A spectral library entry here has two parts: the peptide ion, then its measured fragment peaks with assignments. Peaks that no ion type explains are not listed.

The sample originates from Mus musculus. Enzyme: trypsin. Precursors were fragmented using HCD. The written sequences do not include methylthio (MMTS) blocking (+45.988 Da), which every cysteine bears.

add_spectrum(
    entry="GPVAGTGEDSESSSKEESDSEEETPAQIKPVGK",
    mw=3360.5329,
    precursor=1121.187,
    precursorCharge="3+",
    ions={155.081: (761, "b2"), 169.133: (226, "int PV-CO"), 186.124: (101, "y2-H2O"), 197.129: (47, "int PV"), 204.134: (224, "y2"), 226.155: (319, "a3"), 236.140: (130, "b3-H2O"), 254.150: (620, "b3"), 297.156: (293, "int PAQ"), 297.192: (200, "a4"), 303.204: (50, "y3"), 325.188: (245, "b4"), 382.246: (153, "y4-H2O"), 400.255: (999, "y4"), 410.239: (232, "int PAQI"), 455.263: (43, "a6"), 465.247: (91, "b6-H2O"), 469.297: (127, "y9²⁺"), 483.257: (45, "b6"), 528.349: (401, "y5"), 538.334: (227, "int PAQIK"), 641.436: (134, "y6"), 769.494: (46, "y7"), 784.347: (44, "b9"), 937.580: (675, "y9"), 1038.627: (219, "y10"), 1115.517: (108, "prec-NH3³⁺"), 1167.676: (82, "y11"), 1168.688: (86, "y11 isotope"), 1181.573: (45, "y22²⁺"), 1281.098: (47, "y24-NH3²⁺"), 1289.601: (111, "y24²⁺"), 1290.103: (224, "y24²⁺ isotope"), 1296.719: (101, "y12"), 1440.158: (130, "y27²⁺"), 1440.649: (360, "y27²⁺ isotope"), 1490.666: (90, "y28²⁺"), 1491.165: (187, "y28²⁺ isotope"), 1510.680: (215, "y29-NH3²⁺"), 1512.801: (161, "y14"), 1519.188: (148, "y29²⁺"), 1546.203: (115, "y30-NH3²⁺"), 1554.703: (49, "y30²⁺"), 1714.854: (110, "y16"), 1715.860: (128, "y16 isotope")}
)
Match probability: 99%

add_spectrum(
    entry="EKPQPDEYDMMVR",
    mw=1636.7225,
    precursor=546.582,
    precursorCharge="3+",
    ions={136.076: (998, "immonium Y"), 169.097: (95, "b3-H2O²⁺"), 175.119: (396, "y1"), 185.092: (126, "int PD-CO"), 198.124: (62, "int PQ-CO"), 213.087: (299, "int PD"), 226.119: (391, "int PQ"), 231.114: (121, "int MV"), 233.129: (210, "b4-H2O²⁺"), 240.134: (292, "b2-H2O"), 274.188: (245, "y2"), 279.098: (53, "int YD"), 342.131: (221, "int PDE"), 405.229: (564, "y3"), 438.198: (102, "int PQPD"), 465.245: (207, "b4-H2O"), 483.257: (107, "b4"), 536.269: (797, "y4"), 567.240: (58, "int PQPDE"), 620.219: (126, "int PDEYD"), 651.296: (999, "y5"), 677.325: (117, "b6-H2O"), 806.367: (255, "b7-H2O"), 814.359: (418, "y6"), 824.377: (131, "b7"), 925.390: (57, "y7-H2O"), 943.402: (217, "y7"), 1102.476: (94, "b9"), 1155.481: (164, "y9")}
)
Match probability: 99%

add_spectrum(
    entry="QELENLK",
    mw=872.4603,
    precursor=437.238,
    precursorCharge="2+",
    ions={84.045: (201, "immonium E-H2O"), 84.081: (169, "immonium K-NH3"), 86.097: (999, "immonium L/I"), 87.056: (50, "immonium N"), 101.071: (162, "a1"), 102.055: (113, "immonium E"), 129.102: (290, "y1-H2O"), 130.086: (161, "y1-NH3"), 147.113: (303, "y1"), 230.113: (45, "a2"), 240.098: (59, "b2-H2O"), 241.082: (102, "b2-NH3"), 260.196: (89, "y2"), 308.687: (62, "y5²⁺"), 357.177: (74, "int LEN"), 374.239: (132, "y3"), 428.232: (565, "prec-H2O²⁺"), 485.272: (93, "y4-H2O"), 503.282: (226, "y4"), 596.269: (101, "b5-H2O"), 616.367: (155, "y5"), 709.346: (39, "b6-H2O")}
)
Match probability: 99%

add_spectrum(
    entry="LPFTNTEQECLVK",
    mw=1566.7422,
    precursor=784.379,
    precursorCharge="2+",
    ions={147.113: (281, "y1"), 183.149: (331, "a2"), 211.144: (359, "b2"), 216.097: (56, "int TN"), 217.133: (375, "int PF-CO"), 221.128: (65, "int FT-CO"), 245.128: (298, "int PF"), 246.181: (203, "y2"), 249.122: (56, "int FT"), 258.109: (90, "int EQ"), 328.165: (69, "int PFT-H2O"), 346.176: (205, "int PFT"), 358.212: (131, "b3"), 359.265: (70, "y3"), 459.260: (99, "b4"), 460.218: (57, "int PFTN"), 508.261: (168, "y4"), 637.305: (116, "y5"), 690.307: (55, "int PFTNTE"), 718.830: (367, "y12-H2O²⁺"), 727.835: (951, "y12²⁺"), 765.363: (165, "y6"), 775.371: (135, "prec-H2O²⁺"), 803.390: (55, "b7"), 894.406: (259, "y7"), 995.453: (363, "y8"), 1060.495: (212, "b9"), 1092.468: (78, "y9-NH3"), 1109.494: (529, "y9"), 1191.480: (57, "b10-H2O"), 1192.480: (67, "b10-H2O isotope"), 1193.511: (122, "y10-NH3"), 1209.491: (248, "b10"), 1210.544: (999, "y10"), 1322.575: (94, "b11"), 1340.591: (80, "y11-NH3"), 1357.610: (723, "y11"), 1454.665: (114, "y12")}
)
Match probability: 99%

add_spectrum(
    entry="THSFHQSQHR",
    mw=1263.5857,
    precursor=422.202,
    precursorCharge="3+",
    ions={175.119: (418, "y1"), 211.119: (121, "a2"), 221.103: (105, "b2-H2O"), 225.098: (88, "int HS"), 239.114: (692, "b2"), 266.125: (69, "int HQ"), 285.135: (67, "int FH"), 305.639: (71, "b5²⁺"), 308.135: (78, "b3-H2O"), 312.178: (227, "y2"), 319.162: (229, "y5-H2O²⁺"), 319.653: (283, "y5-NH3²⁺"), 326.145: (131, "b3"), 328.166: (71, "y5²⁺"), 354.156: (165, "int HSF-H2O"), 369.669: (86, "b6²⁺"), 372.166: (215, "int HSF"), 387.691: (49, "y6-H2O²⁺"), 388.185: (60, "y6-NH3²⁺"), 388.520: (472, "y9³⁺"), 396.696: (631, "y6²⁺"), 416.199: (143, "prec-H2O³⁺"), 416.530: (145, "prec-NH3³⁺"), 440.236: (218, "y3"), 455.203: (123, "b4-H2O"), 461.718: (50, "y7-NH3²⁺"), 470.230: (124, "y7²⁺"), 473.213: (78, "b4"), 500.225: (80, "int SFHQ"), 504.742: (82, "y8-H2O²⁺"), 505.234: (223, "y8-NH3²⁺"), 509.222: (77, "int HSFH"), 510.242: (79, "y4-NH3"), 513.747: (737, "y8²⁺"), 527.268: (999, "y4"), 573.271: (72, "y9-H2O²⁺"), 582.277: (216, "y9²⁺"), 610.273: (148, "b5"), 637.319: (88, "y5-H2O"), 638.300: (198, "y5-NH3"), 655.327: (793, "y5"), 792.385: (171, "y6")}
)
Match probability: 99%